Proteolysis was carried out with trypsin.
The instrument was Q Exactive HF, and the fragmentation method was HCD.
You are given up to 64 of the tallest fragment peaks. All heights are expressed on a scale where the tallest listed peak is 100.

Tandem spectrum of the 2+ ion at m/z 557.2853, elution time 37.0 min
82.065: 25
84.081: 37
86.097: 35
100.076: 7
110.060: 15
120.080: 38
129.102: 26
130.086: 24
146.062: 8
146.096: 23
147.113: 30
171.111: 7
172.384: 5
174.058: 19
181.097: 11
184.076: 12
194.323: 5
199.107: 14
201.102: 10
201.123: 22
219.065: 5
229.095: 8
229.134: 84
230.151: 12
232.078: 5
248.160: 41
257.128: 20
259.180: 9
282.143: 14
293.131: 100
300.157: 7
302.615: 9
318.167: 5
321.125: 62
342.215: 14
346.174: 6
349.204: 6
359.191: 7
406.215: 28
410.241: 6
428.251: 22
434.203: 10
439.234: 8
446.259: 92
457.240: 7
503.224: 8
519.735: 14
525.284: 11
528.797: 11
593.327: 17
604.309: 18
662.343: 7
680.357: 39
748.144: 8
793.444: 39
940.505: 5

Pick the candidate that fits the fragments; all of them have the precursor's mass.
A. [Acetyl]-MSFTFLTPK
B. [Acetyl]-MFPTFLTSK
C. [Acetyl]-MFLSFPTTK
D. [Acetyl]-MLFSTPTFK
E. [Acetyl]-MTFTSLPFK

Option C. The number of matched b and y ions is 3 for A, 5 for B, 10 for C, 6 for D and 3 for E.

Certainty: probable
Assignments:
* 84.081 = immonium K-NH3
* 86.097 = immonium L/I
* 120.080 = immonium F
* 129.102 = y1-H2O
* 130.086 = y1-NH3
* 146.062 = a1
* 147.113 = y1
* 171.111 = internal PT-CO
* 174.058 = b1
* 181.097 = internal PT-H2O
* 199.107 = internal PT
* 201.123 = internal LS
* 230.151 = y2-H2O
* 248.160 = y2
* 282.143 = internal PTT-H2O
* 293.131 = a2
* 300.157 = internal PTT
* 321.125 = b2
* 346.174 = internal FPT
* 349.204 = y3
* 406.215 = a3
* 428.251 = y4-H2O
* 446.259 = y4
* 503.224 = b4-H2O
* 593.327 = y5
* 662.343 = y6-H2O
* 680.357 = y6
* 793.444 = y7
* 940.505 = y8